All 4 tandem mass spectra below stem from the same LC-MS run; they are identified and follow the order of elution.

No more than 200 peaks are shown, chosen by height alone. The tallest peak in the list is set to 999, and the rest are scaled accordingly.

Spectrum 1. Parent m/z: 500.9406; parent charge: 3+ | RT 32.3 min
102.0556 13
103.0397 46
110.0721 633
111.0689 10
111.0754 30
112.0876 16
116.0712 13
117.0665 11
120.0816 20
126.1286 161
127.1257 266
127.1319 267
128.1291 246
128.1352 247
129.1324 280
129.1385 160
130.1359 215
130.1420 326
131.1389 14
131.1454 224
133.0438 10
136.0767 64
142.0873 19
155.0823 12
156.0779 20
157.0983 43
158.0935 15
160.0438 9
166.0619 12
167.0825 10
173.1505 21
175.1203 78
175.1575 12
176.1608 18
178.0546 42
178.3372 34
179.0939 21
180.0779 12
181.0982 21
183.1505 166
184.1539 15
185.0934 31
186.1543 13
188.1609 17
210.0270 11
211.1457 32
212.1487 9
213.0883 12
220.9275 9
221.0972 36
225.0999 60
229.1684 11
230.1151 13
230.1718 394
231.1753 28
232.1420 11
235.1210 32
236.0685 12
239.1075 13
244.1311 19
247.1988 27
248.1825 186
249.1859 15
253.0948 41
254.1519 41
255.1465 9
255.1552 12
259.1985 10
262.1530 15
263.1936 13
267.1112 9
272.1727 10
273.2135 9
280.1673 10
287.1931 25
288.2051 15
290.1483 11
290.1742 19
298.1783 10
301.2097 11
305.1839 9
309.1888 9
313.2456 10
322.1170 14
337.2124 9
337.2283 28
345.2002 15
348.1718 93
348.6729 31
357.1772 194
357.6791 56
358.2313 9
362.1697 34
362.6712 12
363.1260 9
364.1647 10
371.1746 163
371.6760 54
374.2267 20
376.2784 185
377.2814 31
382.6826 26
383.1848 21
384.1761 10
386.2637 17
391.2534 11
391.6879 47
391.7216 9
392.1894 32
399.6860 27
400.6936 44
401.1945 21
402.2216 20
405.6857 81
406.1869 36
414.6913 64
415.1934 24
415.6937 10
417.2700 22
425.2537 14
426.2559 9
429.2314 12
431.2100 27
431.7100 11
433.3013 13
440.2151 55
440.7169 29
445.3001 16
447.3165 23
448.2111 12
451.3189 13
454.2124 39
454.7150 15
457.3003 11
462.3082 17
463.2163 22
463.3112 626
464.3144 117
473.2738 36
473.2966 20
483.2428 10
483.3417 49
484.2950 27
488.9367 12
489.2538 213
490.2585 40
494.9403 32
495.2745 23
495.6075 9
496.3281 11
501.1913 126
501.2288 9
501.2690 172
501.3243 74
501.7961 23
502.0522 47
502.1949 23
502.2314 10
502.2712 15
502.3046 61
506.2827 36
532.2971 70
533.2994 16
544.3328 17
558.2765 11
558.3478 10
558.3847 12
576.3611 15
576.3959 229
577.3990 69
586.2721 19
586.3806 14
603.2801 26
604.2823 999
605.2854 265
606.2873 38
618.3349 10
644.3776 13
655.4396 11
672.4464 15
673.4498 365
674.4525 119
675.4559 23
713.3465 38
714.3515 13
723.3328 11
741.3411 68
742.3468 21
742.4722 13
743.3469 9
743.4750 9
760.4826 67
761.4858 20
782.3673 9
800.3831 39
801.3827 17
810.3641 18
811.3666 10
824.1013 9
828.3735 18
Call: (+229.16)-GSDN(+0.98)HSPISK(+229.16) 99%
Modified residues: a TMT 6/10/11-plex tag on the N-terminus, deamidation on N4 and a TMT 6/10/11-plex tag on K10 | Measured neutral mass: 1499.800 Da
Fragment assignments: 604.2823 b4+, 110.0721 imm. H, 463.3112 y2+, 230.1718 intact tag, 673.4498 y4+, 130.1420 tag reporter, 129.1324 tag reporter, 127.1319 tag reporter, 127.1257 tag reporter, 605.2854 b4+ isotope, 128.1352 tag reporter, 128.1291 tag reporter, 576.3959 y3+, 131.1454 tag reporter, 130.1359 tag reporter, 489.2538 b3+, 376.2784 y1+, 183.1505 int PI-CO, 371.1746 b5++, 126.1286 tag reporter, 129.1385 tag reporter, 674.4525 y4+ isotope, 464.3144 y2+ isotope, 405.6857 b6-H2O++, 577.3990 y3+ isotope, 741.3411 b5+, 760.4826 y5+, 414.6913 b6++, 225.0999 int HS, 371.6760 b5++ isotope, 157.0983 int SP-CO, 253.0948 int N(+0.98)H, 490.2585 b3+ isotope, 454.2124 b7-H2O++, 800.3831 a6+, 606.2873 b4+ 2nd isotope, 713.3465 a5+, 406.1869 b6-H2O++ isotope, 362.1697 b5-H2O++, 211.1457 int PI, 494.9403 precursor-H2O+++, 377.2814 y1+ isotope, 185.0934 int SP, 111.0754 imm. H isotope, 231.1753 intact tag isotope, 337.2283 y4++, 287.1931 b1+, 415.1934 b6++ isotope, 495.2745 precursor-H2O+++ isotope, 675.4559 y4+ 2nd isotope, 463.2163 b7++, 742.3468 b5+ isotope, 374.2267 b2+, 761.4858 y5+ isotope, 586.2721 b4-H2O+, 828.3735 b6+, 810.3641 b6-H2O+, 801.3827 a6+ isotope, 445.3001 y2-H2O+, 184.1539 int PI-CO isotope, 454.7150 b7-H2O++ isotope, 131.1389 tag reporter, 714.3515 a5+ isotope, 742.4722 y5-H2O+, 362.6712 b5-H2O++ isotope, 558.3847 y3-H2O+, 723.3328 b5-H2O+, 655.4396 y4-H2O+, 259.1985 a1+, 280.1673 int SPI-H2O, 298.1783 int SPI, 167.0825 int SP-H2O, 415.6937 b6++ 2nd isotope, 811.3666 b6-H2O+ isotope, 743.3469 b5+ 2nd isotope, 743.4750 y5-H2O+ isotope, 212.1487 int PI isotope, 495.6075 precursor-H2O+++ 2nd isotope

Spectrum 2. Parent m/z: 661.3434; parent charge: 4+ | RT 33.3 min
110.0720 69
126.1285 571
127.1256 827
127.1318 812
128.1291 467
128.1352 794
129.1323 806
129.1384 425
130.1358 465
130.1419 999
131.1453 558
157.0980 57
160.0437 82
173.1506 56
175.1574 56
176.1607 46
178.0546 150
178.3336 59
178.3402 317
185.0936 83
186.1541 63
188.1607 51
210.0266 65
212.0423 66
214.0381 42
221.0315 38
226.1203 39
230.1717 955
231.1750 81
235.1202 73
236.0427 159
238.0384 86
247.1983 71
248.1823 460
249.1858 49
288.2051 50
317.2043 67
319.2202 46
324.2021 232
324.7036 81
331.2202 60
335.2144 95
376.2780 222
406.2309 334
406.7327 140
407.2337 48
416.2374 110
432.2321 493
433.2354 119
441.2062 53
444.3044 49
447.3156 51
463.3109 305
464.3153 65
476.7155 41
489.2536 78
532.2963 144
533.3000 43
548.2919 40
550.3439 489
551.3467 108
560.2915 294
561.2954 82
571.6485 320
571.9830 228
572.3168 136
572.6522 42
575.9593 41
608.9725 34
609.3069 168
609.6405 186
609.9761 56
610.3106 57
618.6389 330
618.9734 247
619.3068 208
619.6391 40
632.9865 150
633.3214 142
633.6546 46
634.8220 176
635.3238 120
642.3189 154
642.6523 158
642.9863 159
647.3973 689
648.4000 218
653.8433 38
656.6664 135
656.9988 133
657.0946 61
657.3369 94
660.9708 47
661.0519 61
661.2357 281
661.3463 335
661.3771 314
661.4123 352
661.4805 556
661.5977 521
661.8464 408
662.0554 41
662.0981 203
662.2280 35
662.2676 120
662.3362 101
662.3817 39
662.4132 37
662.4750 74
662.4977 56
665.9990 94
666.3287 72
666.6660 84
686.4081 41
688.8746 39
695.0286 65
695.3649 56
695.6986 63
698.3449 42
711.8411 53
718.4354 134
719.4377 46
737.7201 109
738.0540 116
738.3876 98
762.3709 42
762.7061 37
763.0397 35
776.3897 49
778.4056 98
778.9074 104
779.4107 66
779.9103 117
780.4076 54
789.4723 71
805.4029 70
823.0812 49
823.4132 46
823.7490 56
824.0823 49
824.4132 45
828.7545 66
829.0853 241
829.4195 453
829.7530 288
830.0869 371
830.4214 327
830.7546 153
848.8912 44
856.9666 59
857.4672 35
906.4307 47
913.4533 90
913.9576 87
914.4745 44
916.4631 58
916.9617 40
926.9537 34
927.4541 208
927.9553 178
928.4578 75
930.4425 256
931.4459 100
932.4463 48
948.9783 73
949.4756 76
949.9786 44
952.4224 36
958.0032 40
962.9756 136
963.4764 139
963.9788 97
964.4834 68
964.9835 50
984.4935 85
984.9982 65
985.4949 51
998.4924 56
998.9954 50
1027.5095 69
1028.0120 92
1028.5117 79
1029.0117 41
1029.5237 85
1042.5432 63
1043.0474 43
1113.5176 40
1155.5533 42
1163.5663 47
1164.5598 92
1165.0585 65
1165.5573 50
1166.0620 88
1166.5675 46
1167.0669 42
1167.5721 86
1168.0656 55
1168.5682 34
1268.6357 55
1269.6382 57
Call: (+229.16)-SDGAPASDSK(+229.16)PGSSEAAPSSK(+229.16) + a sodium ion in place of a proton (+21.982 Da) (site open) 90%
From protein: Brain acid soluble protein 1 (BASP1, P80723) | Measured neutral mass: 2641.344 Da
Fragment assignments: 130.1419 tag reporter, 230.1717 intact tag, 127.1256 tag reporter, 127.1318 tag reporter, 129.1323 tag reporter, 128.1352 tag reporter, 647.3973 y4+, 126.1285 tag reporter, 131.1453 tag reporter, 432.2321 b2+, 550.3439 y3+, 128.1291 tag reporter, 130.1358 tag reporter, 129.1384 tag reporter, 661.3463 precursor++++, 571.6485 y13+++, 463.3109 y2+, 560.2915 b4+, 930.4425 b8+, 324.2021 y4++, 571.9830 y13+++ isotope, 376.2780 y1+, 648.4000 y4+ isotope, 927.4541 b15++, 927.9553 b15++ isotope, 634.8220 y11++, 532.2963 a4+, 963.4764 b16++ isotope, 572.3168 y13+++ 2nd isotope, 962.9756 b16++, 718.4354 y5+, 635.3238 y11++ isotope, 433.2354 b2+ isotope, 738.0540 y19+++ isotope, 737.7201 y19+++, 551.3467 y3+ isotope, 931.4459 b8+ isotope, 738.3876 y19+++ 2nd isotope, 963.9788 b16++ 2nd isotope, 561.2954 b4+ isotope, 231.1750 intact tag isotope, 324.7036 y4++ isotope, 489.2536 b3+, 928.4578 b15++ 2nd isotope, 789.4723 y6+, 964.4834 b16++ 3rd isotope, 317.2043 b1+, 695.0286 y17+++, 464.3153 y2+ isotope, 695.6986 y17+++ 2nd isotope, 657.0946 precursor-NH3++++, 856.9666 y13++, 1269.6382 y11+ isotope, 998.4924 b17++, 695.3649 y17+++ isotope, 1268.6357 y11+, 998.9954 b17++ isotope, 932.4463 b8+ 2nd isotope, 719.4377 y5+ isotope, 914.4745 y14++, 533.3000 a4+ isotope, 572.6522 y13+++ 3rd isotope, 958.0032 y15++, 226.1203 int GAP, 857.4672 y13++ isotope

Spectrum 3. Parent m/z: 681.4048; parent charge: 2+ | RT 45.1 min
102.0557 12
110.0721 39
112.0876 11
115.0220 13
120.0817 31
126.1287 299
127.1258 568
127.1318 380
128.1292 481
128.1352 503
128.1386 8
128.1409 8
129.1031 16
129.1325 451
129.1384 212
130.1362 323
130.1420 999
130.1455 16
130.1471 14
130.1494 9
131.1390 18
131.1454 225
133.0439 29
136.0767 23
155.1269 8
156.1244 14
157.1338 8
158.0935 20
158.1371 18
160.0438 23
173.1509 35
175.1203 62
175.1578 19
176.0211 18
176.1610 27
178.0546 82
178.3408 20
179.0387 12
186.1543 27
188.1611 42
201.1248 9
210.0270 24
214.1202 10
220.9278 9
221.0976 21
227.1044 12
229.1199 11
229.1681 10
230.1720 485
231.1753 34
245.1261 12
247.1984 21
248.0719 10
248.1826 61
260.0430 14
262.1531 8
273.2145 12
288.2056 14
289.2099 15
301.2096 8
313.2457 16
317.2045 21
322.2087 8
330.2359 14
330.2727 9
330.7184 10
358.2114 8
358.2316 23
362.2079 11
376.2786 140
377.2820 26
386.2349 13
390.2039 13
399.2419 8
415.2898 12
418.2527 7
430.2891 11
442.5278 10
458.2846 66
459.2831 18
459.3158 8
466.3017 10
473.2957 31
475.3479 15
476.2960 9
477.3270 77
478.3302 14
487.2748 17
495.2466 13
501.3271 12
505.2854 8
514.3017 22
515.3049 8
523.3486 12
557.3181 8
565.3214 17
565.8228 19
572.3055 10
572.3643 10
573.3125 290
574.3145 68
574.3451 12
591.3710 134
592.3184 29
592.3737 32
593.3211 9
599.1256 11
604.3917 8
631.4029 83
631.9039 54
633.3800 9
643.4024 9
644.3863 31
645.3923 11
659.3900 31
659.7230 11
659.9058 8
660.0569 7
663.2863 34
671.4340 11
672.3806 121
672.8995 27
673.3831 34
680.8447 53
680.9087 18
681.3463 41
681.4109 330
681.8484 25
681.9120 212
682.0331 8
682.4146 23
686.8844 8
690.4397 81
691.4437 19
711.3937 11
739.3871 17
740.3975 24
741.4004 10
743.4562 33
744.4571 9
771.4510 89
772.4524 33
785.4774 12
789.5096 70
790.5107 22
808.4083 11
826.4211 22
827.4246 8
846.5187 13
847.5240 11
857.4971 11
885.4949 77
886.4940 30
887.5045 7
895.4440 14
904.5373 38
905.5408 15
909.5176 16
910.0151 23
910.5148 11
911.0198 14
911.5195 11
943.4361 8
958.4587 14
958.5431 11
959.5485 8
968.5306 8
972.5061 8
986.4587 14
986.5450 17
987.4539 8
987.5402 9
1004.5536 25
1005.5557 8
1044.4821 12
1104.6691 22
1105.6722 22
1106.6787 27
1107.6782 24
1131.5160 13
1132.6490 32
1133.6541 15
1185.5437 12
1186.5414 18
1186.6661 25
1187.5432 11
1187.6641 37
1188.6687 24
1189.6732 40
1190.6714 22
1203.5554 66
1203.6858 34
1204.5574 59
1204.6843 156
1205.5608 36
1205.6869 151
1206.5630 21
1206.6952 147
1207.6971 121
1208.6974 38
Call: (+229.16)-K(+100.02)DVVNTK(+229.16) 90%
Modified residues: a TMT 6/10/11-plex tag on the N-terminus, succinylation on K1 and a TMT 6/10/11-plex tag on K7 | From protein: Tetranectin (CLEC3B, P05452) | Measured neutral mass: 1360.795 Da
Fragment assignments: 130.1420 tag reporter, 127.1258 tag reporter, 128.1352 tag reporter, 230.1720 intact tag, 128.1292 tag reporter, 129.1325 tag reporter, 127.1318 tag reporter, 681.4109 precursor++, 130.1362 tag reporter, 126.1287 tag reporter, 573.3125 b2+, 131.1454 tag reporter, 129.1384 tag reporter, 681.9120 precursor++ isotope, 376.2786 y1+, 591.3710 y3+, 672.3806 b3+, 771.4510 b4+, 690.4397 y4+, 477.3270 y2+, 885.4949 b5+, 789.5096 y5+, 574.3145 b2+ isotope, 458.2846 b1+, 904.5373 y6+, 231.1753 intact tag isotope, 673.3831 b3+ isotope, 743.4562 a4+, 772.4524 b4+ isotope, 592.3737 y3+ isotope, 644.3863 a3+, 886.4940 b5+ isotope, 672.8995 precursor-NH3++, 377.2820 y1+ isotope, 682.4146 precursor++ 2nd isotope, 790.5107 y5+ isotope, 691.4437 y4+ isotope, 131.1390 tag reporter, 986.5450 b6+, 130.1455 tag reporter, 905.5408 y6+ isotope, 130.1471 tag reporter, 478.3302 y2+ isotope, 574.3451 y3-NH3+, 958.5431 a6+, 857.4971 a5+, 430.2891 a1+, 645.3923 a3+ isotope, 987.5402 b6+ isotope, 744.4571 a4+ isotope, 459.3158 y2-H2O+, 959.5485 a6+ isotope, 128.1409 tag reporter, 128.1386 tag reporter, 968.5306 b6-H2O+, 887.5045 b5+ 2nd isotope

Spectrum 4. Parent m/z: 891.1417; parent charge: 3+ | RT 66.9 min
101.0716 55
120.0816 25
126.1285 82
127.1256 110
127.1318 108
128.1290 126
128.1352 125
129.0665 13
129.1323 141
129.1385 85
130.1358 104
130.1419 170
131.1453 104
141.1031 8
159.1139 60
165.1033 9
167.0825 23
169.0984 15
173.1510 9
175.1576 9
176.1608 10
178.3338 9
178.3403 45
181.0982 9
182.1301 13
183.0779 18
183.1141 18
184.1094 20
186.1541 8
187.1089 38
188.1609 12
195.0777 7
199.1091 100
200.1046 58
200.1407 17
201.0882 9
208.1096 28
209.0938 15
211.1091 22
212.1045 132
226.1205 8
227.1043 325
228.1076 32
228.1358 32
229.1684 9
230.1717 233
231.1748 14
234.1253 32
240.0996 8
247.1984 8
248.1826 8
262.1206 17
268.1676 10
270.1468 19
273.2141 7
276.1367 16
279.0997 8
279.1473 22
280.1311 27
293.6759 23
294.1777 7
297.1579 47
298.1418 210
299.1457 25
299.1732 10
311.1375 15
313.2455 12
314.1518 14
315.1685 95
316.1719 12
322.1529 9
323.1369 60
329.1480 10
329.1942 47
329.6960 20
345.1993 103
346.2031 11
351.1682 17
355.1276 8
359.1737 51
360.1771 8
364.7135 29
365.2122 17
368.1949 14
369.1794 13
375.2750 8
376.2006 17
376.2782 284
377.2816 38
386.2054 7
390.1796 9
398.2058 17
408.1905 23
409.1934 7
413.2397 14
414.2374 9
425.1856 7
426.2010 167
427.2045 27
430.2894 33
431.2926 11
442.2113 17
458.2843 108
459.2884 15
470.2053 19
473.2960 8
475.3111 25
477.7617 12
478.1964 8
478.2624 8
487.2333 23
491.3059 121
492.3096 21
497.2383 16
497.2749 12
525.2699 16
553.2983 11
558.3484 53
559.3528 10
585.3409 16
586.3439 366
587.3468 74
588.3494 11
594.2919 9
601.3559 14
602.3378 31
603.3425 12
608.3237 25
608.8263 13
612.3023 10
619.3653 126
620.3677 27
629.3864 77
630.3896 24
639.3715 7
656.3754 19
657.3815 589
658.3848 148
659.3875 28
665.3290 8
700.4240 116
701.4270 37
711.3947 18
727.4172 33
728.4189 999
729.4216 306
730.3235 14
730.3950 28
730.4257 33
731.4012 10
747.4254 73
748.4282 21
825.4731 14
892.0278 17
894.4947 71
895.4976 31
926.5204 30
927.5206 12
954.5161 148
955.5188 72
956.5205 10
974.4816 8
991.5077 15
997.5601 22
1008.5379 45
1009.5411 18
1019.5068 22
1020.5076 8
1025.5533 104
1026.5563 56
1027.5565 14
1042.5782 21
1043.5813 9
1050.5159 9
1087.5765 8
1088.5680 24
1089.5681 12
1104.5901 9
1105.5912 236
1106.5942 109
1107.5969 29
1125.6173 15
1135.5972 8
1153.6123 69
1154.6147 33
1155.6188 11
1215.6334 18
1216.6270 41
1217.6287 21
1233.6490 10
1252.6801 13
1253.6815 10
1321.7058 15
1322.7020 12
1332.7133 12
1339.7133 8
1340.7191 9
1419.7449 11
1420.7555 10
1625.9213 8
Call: (+229.16)-DLQAAPEAQVSVQPNFQQDK(+229.16) 99%
Modified residues: a TMT 6/10/11-plex tag on the N-terminus and a TMT 6/10/11-plex tag on K20 | From protein: Prostaglandin-H2 D-isomerase (PTGDS, P41222) | Measured neutral mass: 2670.403 Da
Fragment assignments: 728.4189 b5+, 657.3815 b4+, 586.3439 b3+, 227.1043 int PE, 729.4216 b5+ isotope, 376.2782 y1+, 1105.5912 y7+, 230.1717 intact tag, 298.1418 int APE, 130.1419 tag reporter, 426.2010 int PEAQ, 658.3848 b4+ isotope, 954.5161 b7+, 129.1323 tag reporter, 212.1045 int PN, 128.1290 tag reporter, 619.3653 y3+, 128.1352 tag reporter, 491.3059 y2+, 700.4240 a5+, 127.1256 tag reporter, 1106.5942 y7+ isotope, 127.1318 tag reporter, 458.2843 b2+, 1025.5533 b8+, 130.1358 tag reporter, 131.1453 tag reporter, 345.1993 b1+, 199.1091 int PE-CO, 315.1685 int QVS, 129.1385 tag reporter, 126.1285 tag reporter, 629.3864 a4+, 587.3468 b3+ isotope, 747.4254 y4+, 955.5188 b7+ isotope, 894.4947 y5+, 1153.6123 b9+, 159.1139 int VS-CO, 200.1046 int QA, 1026.5563 b8+ isotope, 101.0716 imm. Q, 558.3484 a3+, 359.1737 int PNF, 297.1579 int QVS-H2O, 1008.5379 y6+, 1216.6270 y8-NH3+, 187.1089 int VS, 377.2816 y1+ isotope, 701.4270 a5+ isotope, 1154.6147 b9+ isotope, 430.2894 a2+, 730.4257 b5+ 2nd isotope, 228.1358 int QV, 234.1253 int NF-CO, 228.1076 int PE isotope, 895.4976 y5+ isotope, 602.3378 y3-NH3+, 926.5204 a7+, 1107.5969 y7+ 2nd isotope, 730.3950 y4-NH3+, 659.3875 b4+ 2nd isotope, 620.3677 y3+ isotope, 280.1311 int APE-H2O, 427.2045 int PEAQ isotope, 120.0816 imm. F, 299.1457 int APE isotope, 608.3237 y8-H2O++, 630.3896 a4+ isotope, 1088.5680 y7-NH3+, 487.2333 int QPNF, 997.5601 a8+, 1217.6287 y8-NH3+ isotope, 748.4282 y4+ isotope, 492.3096 y2+ isotope, 184.1094 int PN-CO, 1215.6334 y8-H2O+, 183.0779 int EA-H2O, 1009.5411 y6+ isotope, 711.3947 b5-NH3+, 262.1206 int NF, 200.1407 int QV-CO, 525.2699 int PEAQV, 276.1367 int FQ, 1321.7058 b11-H2O+, 169.0984 int AP, 991.5077 y6-NH3+, 459.2884 b2+ isotope, 311.1375 int EAQ-H2O, 1125.6173 a9+, 209.0938 int PE-H2O, 231.1748 intact tag isotope, 730.3235 int PNFQQD, 601.3559 y3-H2O+, 825.4731 b6+, 1027.5565 b8+ 2nd isotope, 368.1949 int QAAP, 369.1794 int AAPE, 1252.6801 b10+, 608.8263 y8-H2O++ isotope, 927.5206 a7+ isotope, 1322.7020 b11-H2O+ isotope, 1332.7133 y9+, 603.3425 y3-NH3+ isotope, 316.1719 int QVS isotope, 1089.5681 y7-NH3+ isotope, 431.2926 a2+ isotope, 553.2983 y7++, 346.2031 b1+ isotope, 1419.7449 y10+, 1155.6188 b9+ 2nd isotope, 588.3494 b3+ 2nd isotope, 956.5205 b7+ 2nd isotope, 612.3023 int PEAQVS, 1233.6490 y8+, 299.1732 int AQV, 1253.6815 b10+ isotope, 329.1480 int EAQ, 1420.7555 y10+ isotope, 731.4012 y4-NH3+ isotope, 559.3528 a3+ isotope, 414.2374 int QVSV, 201.0882 int EA, 390.1796 int NFQ, 1340.7191 b11+ isotope, 141.1031 int AP-CO, 226.1205 int QP, 360.1771 int PNF isotope, 1087.5765 y7-H2O+, 1339.7133 b11+, 1135.5972 b9-H2O+, 473.2960 y2-H2O+, 639.3715 b4-H2O+, 386.2054 int AQVS

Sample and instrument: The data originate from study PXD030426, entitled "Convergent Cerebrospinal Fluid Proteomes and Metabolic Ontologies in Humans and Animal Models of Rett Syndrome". Species in the dataset: Homo sapiens and Rattus norvegicus. Proteolysis was carried out with trypsin. Instrument and fragmentation method: Orbitrap Fusion Lumos, HCD.